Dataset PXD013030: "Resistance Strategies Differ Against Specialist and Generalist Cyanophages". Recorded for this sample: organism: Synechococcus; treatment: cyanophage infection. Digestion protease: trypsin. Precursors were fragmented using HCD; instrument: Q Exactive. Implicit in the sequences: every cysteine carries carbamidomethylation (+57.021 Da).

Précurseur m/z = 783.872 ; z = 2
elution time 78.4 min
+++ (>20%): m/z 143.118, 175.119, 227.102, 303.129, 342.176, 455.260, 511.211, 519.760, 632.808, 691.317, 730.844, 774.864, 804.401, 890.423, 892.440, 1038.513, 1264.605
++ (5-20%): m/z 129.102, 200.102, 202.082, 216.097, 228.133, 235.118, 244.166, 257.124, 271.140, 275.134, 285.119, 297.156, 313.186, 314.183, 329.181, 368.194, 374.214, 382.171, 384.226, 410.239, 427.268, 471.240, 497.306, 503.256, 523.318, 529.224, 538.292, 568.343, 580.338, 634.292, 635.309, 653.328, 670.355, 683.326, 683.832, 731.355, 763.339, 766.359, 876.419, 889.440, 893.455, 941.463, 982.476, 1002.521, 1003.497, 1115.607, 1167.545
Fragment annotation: y1 (175.12), y3 (374.21), y4 (503.26), y5 (634.29), y6 (691.32), y7 (804.40), y8 (941.46), y9 (1038.51), y9++ (519.76), y10 (1167.55), y11 (1264.61), y11++ (632.81), y12++ (683.33), b3 (202.08), b4 (303.13), b6 (529.22), b8 (763.34), b8++ (382.17), b9 (876.42), b4-H2O (285.12), b6-H2O (511.21), a4 (275.13), parent-H2O++ (774.86), internal QA (200.10), internal GGT (216.10), internal PE (227.10), internal PH (235.12), y12++ isotope (683.83)
Rank 1: SGGTPEPHLGMEQAR
Probability: 0.99
Modified residues: none; Calculated mass: 1565.7256 Da; Share of listed intensity explained: 58%; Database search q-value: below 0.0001; Residues the ladder does not order: S1-G3, Q13-A14